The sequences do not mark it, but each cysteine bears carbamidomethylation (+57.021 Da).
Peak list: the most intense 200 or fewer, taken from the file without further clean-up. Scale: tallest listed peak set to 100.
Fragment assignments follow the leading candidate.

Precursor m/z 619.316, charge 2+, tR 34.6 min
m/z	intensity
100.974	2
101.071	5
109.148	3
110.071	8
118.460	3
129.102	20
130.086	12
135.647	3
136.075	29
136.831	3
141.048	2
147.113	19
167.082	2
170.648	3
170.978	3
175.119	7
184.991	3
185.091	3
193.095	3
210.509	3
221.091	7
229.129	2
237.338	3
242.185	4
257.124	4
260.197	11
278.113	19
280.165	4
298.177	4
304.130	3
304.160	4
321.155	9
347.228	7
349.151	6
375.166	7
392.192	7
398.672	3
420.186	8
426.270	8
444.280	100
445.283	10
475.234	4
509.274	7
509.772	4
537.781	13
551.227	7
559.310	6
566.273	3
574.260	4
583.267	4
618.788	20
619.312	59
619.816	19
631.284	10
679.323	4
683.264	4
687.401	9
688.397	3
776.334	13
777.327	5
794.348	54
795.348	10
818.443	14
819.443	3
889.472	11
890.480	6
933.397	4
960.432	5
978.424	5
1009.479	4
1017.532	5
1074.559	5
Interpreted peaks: [(147.113, "y1 +K"), (260.197, "y2 +L"), (347.228, "y3 +S"), (444.280, "y4 +P"), (559.310, "y5 +D"), (687.401, "y6 +K"), (818.443, "y7 +M"), (889.472, "y8 +A"), (1017.532, "y10 +GA"), (509.274, "y10²⁺"), (1074.559, "y11 +G"), (537.781, "y11²⁺"), (221.091, "b2 +YG"), (278.113, "b3 +G"), (349.151, "b4 +A"), (420.186, "b5 +A"), (551.227, "b6 +M"), (679.323, "b7 +K"), (794.348, "b8 +D"), (978.424, "b10 +PS"), (129.102, "y1-H2O"), (130.086, "y1-NH3"), (242.185, "y2-H2O"), (426.270, "y4-H2O"), (776.334, "b8-H2O"), (777.327, "b8-NH3"), (193.095, "a2"), (321.155, "a4"), (392.192, "a5"), (619.312, "parent²⁺"), (167.082, "internal-PS-H2O"), (185.091, "internal-PS"), (257.124, "internal-GGAA"), (280.165, "internal-PSL-H2O"), (298.177, "internal-PSL"), (375.166, "internal-MKD"), (136.075, "imm Y"), (445.283, "y4 isotope"), (509.772, "y10²⁺ isotope"), (619.816, "parent²⁺ isotope"), (795.348, "b8 isotope"), (819.443, "y7 isotope"), (890.480, "y8 isotope")]
Best match: YGGAAMKDPSLK [almost certain]
Elemental formula: C54H88N14O17S; Cleavages seen: 11 of 11; Organism: Marchantia polymorpha; Order taken from the database: none

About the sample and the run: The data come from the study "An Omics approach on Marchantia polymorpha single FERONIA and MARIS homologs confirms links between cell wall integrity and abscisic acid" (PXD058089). organism=Marchantia polymorpha. Recorded for this sample: run type: fraction series; material: thallus with rhizoids; pooled conditions: Tak-1, Tak-2, Mpfer-1, Mpmri-1; extract: strong cation exchange fractionation; fraction: SCX fraction 8. The protease used was trypsin. Run on Q Exactive Plus, fragmented with HCD.